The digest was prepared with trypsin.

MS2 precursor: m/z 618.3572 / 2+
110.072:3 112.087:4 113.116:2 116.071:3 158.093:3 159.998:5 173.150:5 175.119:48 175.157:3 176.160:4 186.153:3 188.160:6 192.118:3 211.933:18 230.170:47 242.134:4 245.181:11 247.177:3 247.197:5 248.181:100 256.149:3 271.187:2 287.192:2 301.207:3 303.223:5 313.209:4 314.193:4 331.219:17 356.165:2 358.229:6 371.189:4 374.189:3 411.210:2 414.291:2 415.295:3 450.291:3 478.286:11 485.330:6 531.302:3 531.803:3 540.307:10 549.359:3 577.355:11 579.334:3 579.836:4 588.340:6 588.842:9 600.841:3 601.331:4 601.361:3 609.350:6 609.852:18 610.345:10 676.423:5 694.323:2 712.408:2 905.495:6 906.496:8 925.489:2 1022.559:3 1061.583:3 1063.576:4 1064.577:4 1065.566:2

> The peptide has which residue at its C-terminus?
Arginine, written R.

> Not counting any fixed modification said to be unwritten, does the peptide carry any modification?
Yes. Modification list: a TMT 6/10/11-plex tag on the N-terminus.

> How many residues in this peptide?
Length: 9 residues.

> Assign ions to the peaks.
175.12 -> y1; 331.22 -> b1; 478.29 -> b2; 577.36 -> b3; 676.42 -> b4; 905.50 -> b7; 531.30 -> b8²⁺; 158.09 -> y1-NH3; 313.21 -> y2-H2O; 314.19 -> y2-NH3; 303.22 -> a1; 450.29 -> a2; 549.36 -> a3; 609.35 -> parent-H2O²⁺; 112.09 -> imm(R-NH3); 230.17 -> intact tag; 531.80 -> b8²⁺+i

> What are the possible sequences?
1. [TMT6plex]-TFVVGGDRR: 99%